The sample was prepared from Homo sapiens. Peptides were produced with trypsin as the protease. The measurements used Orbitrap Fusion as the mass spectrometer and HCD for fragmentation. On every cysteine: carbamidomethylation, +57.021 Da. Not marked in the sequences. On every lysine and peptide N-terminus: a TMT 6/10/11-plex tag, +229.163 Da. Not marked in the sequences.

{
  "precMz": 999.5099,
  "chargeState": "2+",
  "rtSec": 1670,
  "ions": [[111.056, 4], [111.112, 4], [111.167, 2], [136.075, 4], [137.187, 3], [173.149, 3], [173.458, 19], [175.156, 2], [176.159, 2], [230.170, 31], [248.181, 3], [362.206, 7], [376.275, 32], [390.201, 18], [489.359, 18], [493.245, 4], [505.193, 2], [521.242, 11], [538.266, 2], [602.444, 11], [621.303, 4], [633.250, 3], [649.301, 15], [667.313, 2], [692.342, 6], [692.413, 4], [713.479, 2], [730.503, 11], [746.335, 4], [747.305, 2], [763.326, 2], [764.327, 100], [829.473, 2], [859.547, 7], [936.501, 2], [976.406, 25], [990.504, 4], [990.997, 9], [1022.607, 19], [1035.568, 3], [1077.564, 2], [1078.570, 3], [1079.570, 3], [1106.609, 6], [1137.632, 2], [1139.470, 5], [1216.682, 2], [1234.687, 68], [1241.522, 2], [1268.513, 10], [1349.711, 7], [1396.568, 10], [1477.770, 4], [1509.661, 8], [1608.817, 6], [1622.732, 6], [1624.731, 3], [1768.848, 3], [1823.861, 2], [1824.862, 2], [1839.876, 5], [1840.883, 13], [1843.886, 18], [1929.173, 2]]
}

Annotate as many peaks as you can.
* 764.327 = b4
* 1234.687 = y8
* 376.275 = y1
* 230.170 = intact tag
* 976.406 = b6
* 1022.607 = y6
* 390.201 = b1
* 489.359 = y2
* 649.301 = b3
* 602.444 = y3
* 521.242 = b2
* 730.503 = y4
* 1396.568 = b9
* 1268.513 = b8
* 990.997 = precursor-17(2+)
* 1509.661 = b10
* 1349.711 = y9
* 859.547 = y5
* 362.206 = a1
* 1622.732 = b11
* 1608.817 = y11
* 1139.470 = b7
* 136.075 = imm Y
* 493.245 = a2
* 990.504 = precursor-18(2+)
* 746.335 = PDYEQL internal
* 1477.770 = y10
* 621.303 = a3
* 633.250 = PDYEQ internal
* 1216.682 = y8-18
* 1137.632 = y7
* 747.305 = b4-17
* 713.479 = y4-17
* 505.193 = PDYE internal

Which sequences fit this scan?
CMQDPDYEQLLK 99%